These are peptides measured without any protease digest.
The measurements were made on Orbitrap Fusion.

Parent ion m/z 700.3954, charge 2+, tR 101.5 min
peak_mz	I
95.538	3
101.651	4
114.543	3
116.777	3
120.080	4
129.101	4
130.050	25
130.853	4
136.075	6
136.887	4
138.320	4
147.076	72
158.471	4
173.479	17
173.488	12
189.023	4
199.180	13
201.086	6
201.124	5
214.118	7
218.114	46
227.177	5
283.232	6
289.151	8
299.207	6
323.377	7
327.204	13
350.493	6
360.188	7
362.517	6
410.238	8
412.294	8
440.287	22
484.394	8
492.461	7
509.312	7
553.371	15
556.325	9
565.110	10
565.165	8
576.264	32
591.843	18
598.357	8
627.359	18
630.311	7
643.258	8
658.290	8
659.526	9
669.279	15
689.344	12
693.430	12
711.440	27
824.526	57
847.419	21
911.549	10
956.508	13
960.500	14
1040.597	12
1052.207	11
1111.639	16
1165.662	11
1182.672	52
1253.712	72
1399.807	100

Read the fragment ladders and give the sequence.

With a charge of 2+, the precursor at m/z 700.3954 amounts to 1398.776 Da as a neutral molecule.

y-ion series, C-terminus onward, starting at 19.018 (water plus a proton):
y1 147.076: +128.058 = Q
y2 218.114: +71.038 = A
y3 289.151: +71.037 = A
y4 360.188: +71.037 = A
y6 576.264: +216.076 = a gap consistent with C + L/I, or D + T, or E + S
y7 689.344: +113.080 = L/I
y9 847.419: +158.075 = a gap consistent with A + S, or G + T
y10 960.500: +113.081 = L/I
Subtract the last y ion from the whole peptide (MH+): 439.28 = an open gap

Start at 1.007 (a proton) and follow the b series from the N-terminus:
b2 227.177: +226.170 = perhaps L/I + L/I
b 440.287: +213.110 = a gap consistent with G + R, or N + V
b 553.371: +113.084 = L/I
b 711.440: +158.069 = a gap consistent with A + S, or G + T
b 824.526: +113.086 = L/I
b 911.549: +87.023 = S
b 1040.597: +129.048 = E
b 1111.639: +71.042 = A
b 1182.672: +71.033 = A
b 1253.712: +71.040 = A
How far from the last b ion to MH+ minus water? 128.06 = Q

Partial sequence: {226.170}{213.110}L{158.069}LSEAAAQ. I and L are not distinguished.

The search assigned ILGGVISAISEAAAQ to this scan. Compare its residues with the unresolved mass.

IL weighs 226.168, for the gap of 226.170.
GGV weighs 213.111, for the gap of 213.110.
SA weighs 158.069, for the gap of 158.069.
Peptide mass: 1398.772 Da (calculated).

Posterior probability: 0.99
Peak labels:
y1 +Q	147.076
y2 +A	218.114
y3 +A	289.151
y4 +A	360.188
y6 +SE	576.264
y7 +I	689.344
y9 +SA	847.419
y10 +I	960.500
b2 +IL	227.177
b5 +GGV	440.287
b6 +I	553.371
b8 +SA	711.440
b9 +I	824.526
b10 +S	911.549
b11 +E	1040.597
b12 +A	1111.639
b13 +A	1182.672
b14 +A	1253.712
y1-NH3	130.050
y2-NH3	201.086
b8-H2O	693.430
a2	199.180
a5	412.294
int(IS)	201.124
int(GGV)	214.118
int(LGGV)	327.204